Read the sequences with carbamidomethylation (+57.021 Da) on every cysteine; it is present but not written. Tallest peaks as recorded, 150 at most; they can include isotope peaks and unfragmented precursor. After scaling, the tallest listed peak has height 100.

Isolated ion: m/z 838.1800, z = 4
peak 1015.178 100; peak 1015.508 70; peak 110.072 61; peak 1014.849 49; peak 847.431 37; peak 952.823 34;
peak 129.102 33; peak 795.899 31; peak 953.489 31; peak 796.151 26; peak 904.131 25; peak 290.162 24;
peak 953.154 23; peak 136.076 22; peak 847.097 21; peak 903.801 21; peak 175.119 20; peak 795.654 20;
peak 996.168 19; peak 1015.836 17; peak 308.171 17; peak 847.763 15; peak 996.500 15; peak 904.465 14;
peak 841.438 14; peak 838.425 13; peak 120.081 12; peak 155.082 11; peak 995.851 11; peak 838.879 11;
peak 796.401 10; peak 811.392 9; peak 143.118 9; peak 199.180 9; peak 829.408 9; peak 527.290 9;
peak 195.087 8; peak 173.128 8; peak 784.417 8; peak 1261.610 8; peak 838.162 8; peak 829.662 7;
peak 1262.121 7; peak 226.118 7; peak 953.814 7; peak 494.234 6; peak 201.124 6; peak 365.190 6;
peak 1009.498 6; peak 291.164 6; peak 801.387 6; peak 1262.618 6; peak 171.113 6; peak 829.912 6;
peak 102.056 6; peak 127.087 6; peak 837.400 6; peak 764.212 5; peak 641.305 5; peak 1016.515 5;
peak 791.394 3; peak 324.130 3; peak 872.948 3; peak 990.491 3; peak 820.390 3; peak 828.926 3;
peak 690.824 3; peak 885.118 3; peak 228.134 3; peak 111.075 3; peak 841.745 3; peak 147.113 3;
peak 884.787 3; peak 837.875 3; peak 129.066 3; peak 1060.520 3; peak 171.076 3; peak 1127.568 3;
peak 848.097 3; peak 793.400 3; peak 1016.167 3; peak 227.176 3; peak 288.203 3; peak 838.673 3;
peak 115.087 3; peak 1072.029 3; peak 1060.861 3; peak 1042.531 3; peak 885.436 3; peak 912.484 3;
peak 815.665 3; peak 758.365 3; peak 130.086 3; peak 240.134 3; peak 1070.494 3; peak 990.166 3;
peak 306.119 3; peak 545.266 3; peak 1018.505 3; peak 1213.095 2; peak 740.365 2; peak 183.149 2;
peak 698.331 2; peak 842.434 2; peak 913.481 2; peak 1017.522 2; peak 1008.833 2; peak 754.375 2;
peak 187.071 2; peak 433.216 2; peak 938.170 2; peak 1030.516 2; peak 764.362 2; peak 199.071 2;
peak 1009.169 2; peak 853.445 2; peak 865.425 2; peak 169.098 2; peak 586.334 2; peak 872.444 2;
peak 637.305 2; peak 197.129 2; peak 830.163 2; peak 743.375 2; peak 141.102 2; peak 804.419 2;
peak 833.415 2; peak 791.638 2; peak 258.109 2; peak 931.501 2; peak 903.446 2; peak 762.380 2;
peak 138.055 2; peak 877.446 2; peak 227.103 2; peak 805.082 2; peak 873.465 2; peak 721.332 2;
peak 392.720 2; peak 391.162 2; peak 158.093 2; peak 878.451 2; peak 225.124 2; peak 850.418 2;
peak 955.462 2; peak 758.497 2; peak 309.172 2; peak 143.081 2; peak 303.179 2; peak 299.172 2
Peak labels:
1015.178: y33^3+ isotope
1015.508: y33^3+ 2nd isotope
110.072: immonium H
1014.849: y33^3+
847.431: y28^3+ isotope
952.823: y31^3+
953.489: y31^3+ 2nd isotope
904.131: y30^3+ isotope
290.162: b3-H2O
953.154: y31^3+ isotope
847.097: y28^3+
903.801: y30^3+
175.119: y1
1015.836: y33^3+ 3rd isotope
308.171: b3
847.763: y28^3+ 2nd isotope
904.465: y30^3+ 2nd isotope
841.438: y9
120.081: immonium F
155.082: int PG
995.851: y32^3+
143.118: a2
195.087: int HG
784.417: y8
1261.610: y28-NH3^2+
1262.121: y28-NH3^2+ isotope
226.118: int GPA
494.234: b5
365.190: b4
291.164: b3-H2O isotope
1262.618: y28-NH3^2+ 2nd isotope
171.113: b2
102.056: immonium E
127.087: int PG-CO
641.305: b6
324.130: int HGE
885.118: y29^3+ isotope
111.075: immonium H isotope
884.787: y29^3+
129.066: int AG
1060.520: y34^3+
1127.568: y13
848.097: y28^3+ 3rd isotope
793.400: b8-H2O
115.087: int AA-CO
1072.029: y23-NH3^2+
1060.861: y34^3+ isotope
912.484: y10
306.119: int HGE-H2O
1213.095: y27-NH3^2+
698.331: b7
913.481: y10 isotope
754.375: y17^2+
187.071: int GE
169.098: int PA
586.334: y6
141.102: int PA-CO
392.720: y8^2+
391.162: int GEFG
158.093: y1-NH3
309.172: b3 isotope
143.081: int AA
Leading candidate: GLHGEFGLPGPAGPRGERGPPGESGAAGPTGPIGSR
Reliability: 0.90
Close rivals: -
Mods: none; Elemental formula: C144H225N47O46; Precursor mass error: +5.9 ppm; Explained intensity: 63%; Bond coverage: 14 of 35; Protein: Collagen alpha-2(I) chain (COL1A2, P08123); Protein positions: 574-609; Organism: Homo sapiens; Precursor neutral mass: 3348.691 Da; Residues the ladder does not order: G1-L2, P9-G19, P20-E23, S24-A26, P29-T30, G31-S35

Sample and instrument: Organism of origin: Homo sapiens. Conditions of this sample: material: fibroblast cells; treatment: interleukin 1-beta; extract: nuclear protein fraction; method: data-dependent LC-MS/MS, Q Exactive, label-free. The protein sample was treated with trypsin for digestion. MS2 fragmentation method: HCD.